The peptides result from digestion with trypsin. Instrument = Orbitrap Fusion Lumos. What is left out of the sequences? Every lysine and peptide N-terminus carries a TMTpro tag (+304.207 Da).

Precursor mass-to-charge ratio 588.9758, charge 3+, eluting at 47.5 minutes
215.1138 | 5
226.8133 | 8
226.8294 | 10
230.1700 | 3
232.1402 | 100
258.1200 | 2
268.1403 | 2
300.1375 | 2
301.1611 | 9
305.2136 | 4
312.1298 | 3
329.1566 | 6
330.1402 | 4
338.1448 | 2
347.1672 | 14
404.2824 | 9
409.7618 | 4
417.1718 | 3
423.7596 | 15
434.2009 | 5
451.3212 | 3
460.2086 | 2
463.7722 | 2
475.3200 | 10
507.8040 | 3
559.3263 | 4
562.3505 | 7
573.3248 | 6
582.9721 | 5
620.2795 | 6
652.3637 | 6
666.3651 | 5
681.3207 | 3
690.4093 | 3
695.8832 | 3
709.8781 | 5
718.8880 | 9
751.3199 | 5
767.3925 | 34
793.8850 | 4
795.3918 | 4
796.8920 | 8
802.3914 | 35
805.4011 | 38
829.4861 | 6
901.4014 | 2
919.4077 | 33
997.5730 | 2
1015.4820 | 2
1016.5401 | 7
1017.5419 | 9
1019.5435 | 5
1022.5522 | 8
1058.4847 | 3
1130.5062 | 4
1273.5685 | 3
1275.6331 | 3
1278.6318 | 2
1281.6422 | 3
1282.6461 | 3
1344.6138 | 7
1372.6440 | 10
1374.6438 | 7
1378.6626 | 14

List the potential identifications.
1. VASQRPAMWSN(+0.98)GR, probability 0.99

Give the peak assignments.
mz,ion
232.1402,y2 +GR
347.1672,y3 +N(+0.98)
434.2009,y4 +S
620.2795,y5 +W
751.3199,y6 +M
919.4077,y8 +PA
460.2086,y8²⁺
681.3207,y12²⁺
404.2824,b1 +V
475.3200,b2 +A
562.3505,b3 +S
690.4093,b4 +Q
423.7596,b5²⁺ +R
507.8040,b7²⁺ +PA
573.3248,b8²⁺ +M
666.3651,b9²⁺ +W
709.8781,b10²⁺ +S
767.3925,b11²⁺ +N(+0.98)
215.1138,y2-NH3
329.1566,y3-H2O
330.1402,y3-NH3
417.1718,y4-NH3
901.4014,y8-H2O
1058.4847,y9-NH3
1273.5685,y11-NH3
1344.6138,y12-NH3
829.4861,b5-NH3
463.7722,b6-NH3²⁺
997.5730,b7-NH3
582.9721,prec-H2O³⁺
300.1375,int(PAM)
305.2136,intact tag

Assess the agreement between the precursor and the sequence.
That is an error of -0.3 ppm, since the calculated m/z is 588.9760.

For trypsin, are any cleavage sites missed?
Count: 0.

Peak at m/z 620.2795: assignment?
The peak at m/z 620.2795 belongs to y5, i.e. the last 5 residues (WSNGR), charge 1+.

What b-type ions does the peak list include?
b1, b2, b3, b4, b5, b7, b8, b9, b10 and b11.